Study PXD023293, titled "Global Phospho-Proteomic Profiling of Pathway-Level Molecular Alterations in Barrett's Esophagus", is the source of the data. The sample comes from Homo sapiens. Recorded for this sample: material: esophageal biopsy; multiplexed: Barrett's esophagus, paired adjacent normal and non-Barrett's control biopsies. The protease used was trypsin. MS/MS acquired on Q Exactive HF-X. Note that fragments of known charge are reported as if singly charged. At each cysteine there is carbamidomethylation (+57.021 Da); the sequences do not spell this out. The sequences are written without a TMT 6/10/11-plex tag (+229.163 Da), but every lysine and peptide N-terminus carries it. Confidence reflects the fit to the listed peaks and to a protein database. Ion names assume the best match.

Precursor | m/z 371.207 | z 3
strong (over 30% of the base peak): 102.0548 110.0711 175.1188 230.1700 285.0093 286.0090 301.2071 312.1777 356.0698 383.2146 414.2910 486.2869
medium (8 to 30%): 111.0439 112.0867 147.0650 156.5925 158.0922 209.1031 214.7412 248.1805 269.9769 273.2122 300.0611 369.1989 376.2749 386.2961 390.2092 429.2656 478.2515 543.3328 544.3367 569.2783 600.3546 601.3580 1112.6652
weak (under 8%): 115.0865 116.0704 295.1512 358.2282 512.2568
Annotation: [(175.1188, "y1"), (312.1777, "y2"), (156.5925, "y2++"), (383.2146, "y3"), (512.2568, "y4"), (569.2783, "y5"), (301.2071, "b1"), (414.2910, "b2"), (543.3328, "b3"), (600.3546, "b4"), (158.0922, "y1-NH3"), (295.1512, "y2-NH3"), (273.2122, "a1"), (386.2961, "a2"), (209.1031, "internal AH"), (102.0548, "Imm-E"), (110.0711, "Imm-H"), (112.0867, "Imm-R-NH3"), (230.1700, "tag ion")]
Likeliest peptide: ALEGEAHR, 0.99
Calculated mass: 1110.5985 Da
Explained intensity: 62%
Cleavages seen: 7 of 7
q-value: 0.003
Protein: Neutrophil cytosol factor 2 (NCF2, P19878)
Organism: Homo sapiens
Observed mass: 1110.599 Da
Residues whose order the peaks leave open: none